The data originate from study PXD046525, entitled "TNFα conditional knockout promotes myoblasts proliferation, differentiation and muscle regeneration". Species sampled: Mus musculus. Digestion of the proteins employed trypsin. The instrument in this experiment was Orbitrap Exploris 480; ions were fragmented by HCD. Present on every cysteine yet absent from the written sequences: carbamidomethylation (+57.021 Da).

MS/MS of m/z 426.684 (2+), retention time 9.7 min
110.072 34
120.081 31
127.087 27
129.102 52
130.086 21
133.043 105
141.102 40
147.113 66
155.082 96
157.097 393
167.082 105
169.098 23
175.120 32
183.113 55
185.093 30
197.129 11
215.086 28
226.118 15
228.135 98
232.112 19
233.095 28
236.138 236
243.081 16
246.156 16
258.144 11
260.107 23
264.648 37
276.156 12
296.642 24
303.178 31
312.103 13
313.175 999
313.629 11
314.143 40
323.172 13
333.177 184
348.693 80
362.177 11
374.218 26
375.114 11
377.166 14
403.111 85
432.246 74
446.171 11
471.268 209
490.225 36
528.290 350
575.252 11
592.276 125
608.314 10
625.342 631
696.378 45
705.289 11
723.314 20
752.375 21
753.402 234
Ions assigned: 147.11 y1 +K, 276.16 y2 +E, 333.18 y3 +G, 432.25 y4 +V, 592.28 y5 +C, 296.64 y5^2, 723.31 y6 +M, 129.10 y1-18, 130.09 y1-17, 258.14 y2-18, 575.25 y5-17, 243.08 b2-18, 403.11 b3-18, 233.10 a2, 133.04 immonium C(cam)
Call: EMCVGEK
Confidence in the match: 90%
Also possible: none
Formula: C33H57N9O13S2
Explained intensity: 17%
Bonds covered: 6 of 6
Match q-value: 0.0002
Protein match: Peptidyl-prolyl cis-trans isomerase FKBP9 (Fkbp9, Q9Z247)
Order taken from the database: none
Probably mixed in: VGAPGPAGAR, charge 2, m/z 426.74; its peaks: 157.10 b2, 175.12 y1, 228.14 b3, 246.16 y2, 303.18 y3, 374.22 y4, 471.27 y5, 528.29 y6, 625.34 y7, 696.38 y8, 753.40 y9